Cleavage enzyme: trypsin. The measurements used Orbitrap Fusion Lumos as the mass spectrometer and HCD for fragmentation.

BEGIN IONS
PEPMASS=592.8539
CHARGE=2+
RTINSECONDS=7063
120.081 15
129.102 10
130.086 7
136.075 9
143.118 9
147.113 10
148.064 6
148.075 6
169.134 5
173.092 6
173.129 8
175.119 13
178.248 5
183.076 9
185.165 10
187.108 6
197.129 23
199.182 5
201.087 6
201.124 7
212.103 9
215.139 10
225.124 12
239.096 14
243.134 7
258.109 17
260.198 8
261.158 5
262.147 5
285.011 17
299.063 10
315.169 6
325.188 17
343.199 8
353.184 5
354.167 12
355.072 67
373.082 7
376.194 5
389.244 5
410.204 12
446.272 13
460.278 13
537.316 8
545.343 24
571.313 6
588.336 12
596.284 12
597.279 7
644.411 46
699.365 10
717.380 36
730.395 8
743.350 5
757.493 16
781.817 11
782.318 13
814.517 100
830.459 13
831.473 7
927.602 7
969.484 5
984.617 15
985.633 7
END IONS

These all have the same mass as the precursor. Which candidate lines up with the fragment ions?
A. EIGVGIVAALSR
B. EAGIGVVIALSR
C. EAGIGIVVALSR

Answer: C (EAGIGIVVALSR). b and y ions matched: 4 for A, 9 for B and 11 for C.

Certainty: 0.99
Annotated peaks: a2 at 173.092; y1 at 175.119; b2-H2O at 183.076; b2 at 201.087; b3 at 258.109; y2 at 262.147; b4-H2O at 353.184; b5-H2O at 410.204; y4 at 446.272; y5 at 545.343; y6 at 644.411; y7 at 757.493; y8 at 814.517; y9 at 927.602; y10 at 984.617